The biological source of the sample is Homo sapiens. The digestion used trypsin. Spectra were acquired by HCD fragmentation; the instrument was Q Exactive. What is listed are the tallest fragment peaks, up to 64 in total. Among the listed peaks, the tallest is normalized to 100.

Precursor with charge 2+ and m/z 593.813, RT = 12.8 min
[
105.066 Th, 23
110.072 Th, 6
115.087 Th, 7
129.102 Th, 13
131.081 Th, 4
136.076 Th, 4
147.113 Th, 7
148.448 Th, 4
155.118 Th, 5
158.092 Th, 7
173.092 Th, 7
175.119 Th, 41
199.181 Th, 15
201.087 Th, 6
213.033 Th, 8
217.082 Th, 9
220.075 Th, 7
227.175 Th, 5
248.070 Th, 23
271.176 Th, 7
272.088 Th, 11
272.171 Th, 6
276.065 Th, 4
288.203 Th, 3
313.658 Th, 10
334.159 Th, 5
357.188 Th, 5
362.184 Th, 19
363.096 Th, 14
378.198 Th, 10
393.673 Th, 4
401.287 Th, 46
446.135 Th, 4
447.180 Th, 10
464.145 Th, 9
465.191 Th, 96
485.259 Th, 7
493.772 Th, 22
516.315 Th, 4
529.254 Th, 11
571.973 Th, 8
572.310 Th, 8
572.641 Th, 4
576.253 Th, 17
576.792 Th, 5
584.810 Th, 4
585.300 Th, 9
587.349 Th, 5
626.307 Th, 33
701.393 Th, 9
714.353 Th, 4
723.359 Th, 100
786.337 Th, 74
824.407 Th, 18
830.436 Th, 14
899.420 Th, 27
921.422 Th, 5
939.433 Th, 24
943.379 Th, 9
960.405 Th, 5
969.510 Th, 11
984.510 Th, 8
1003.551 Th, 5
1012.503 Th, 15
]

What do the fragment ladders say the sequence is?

Converting the precursor at m/z 593.813 (2+) to neutral mass gives 1185.611 Da.

y series, C-terminal residue first, counted from water plus a proton (19.018):
y1 175.119: +156.101 = R
y2 288.203: +113.084 = L/I
y3 401.287: +113.084 = L/I
y4 516.315: +115.028 = D
y5 587.349: +71.034 = A
y6 701.393: +114.044 = N
y7 830.436: +129.043 = E
The last y ion falls 356.18 short of MH+, which corresponds to an open gap

Start at 1.007 (a proton) and follow the b series from the N-terminus:
b2 201.087: +200.080 = a gap, perhaps A + E
b3 357.188: +156.101 = R
b? 786.337: +429.149 = an open gap
b? 899.420: +113.083 = L/I
b? 1012.503: +113.083 = L/I
Subtracting water and the last b ion from MH+: 156.11 = R

Combined: {200.080}RENADLLR. These steps give only the mass of each gap. L stands for leucine or isoleucine, which have the same mass.

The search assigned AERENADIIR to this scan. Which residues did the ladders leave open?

200.080: AE, 200.080 by calculation
Peptide mass: 1185.610 Da (calculated).

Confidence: confident
Fragment assignments: 786.337 b7 | 401.287 y3 | 175.119 y1 | 899.420 b8 | 493.772 y8^2 | 1012.503 b9 | 830.436 y7 | 969.510 y8-17 | 701.393 y6 | 585.300 p-17^2 | 984.510 a9 | 271.176 y2-17 | 173.092 a2 | 485.259 y8-17^2 | 158.092 y1-17 | 201.087 b2 | 357.188 b3 | 587.349 y5 | 516.315 y4 | 393.673 b7^2 | 584.810 p-18^2 | 288.203 y2
Likely interfering peptide: SC(+57.02)DTPPPC(+57.02)PR/2 at m/z 593.75, with 248.070 b2 | 272.171 y2 | 363.096 b3 | 464.145 b4 | 529.254 y4 | 626.307 y5 | 723.359 y6 | 824.407 y7 | 939.433 y8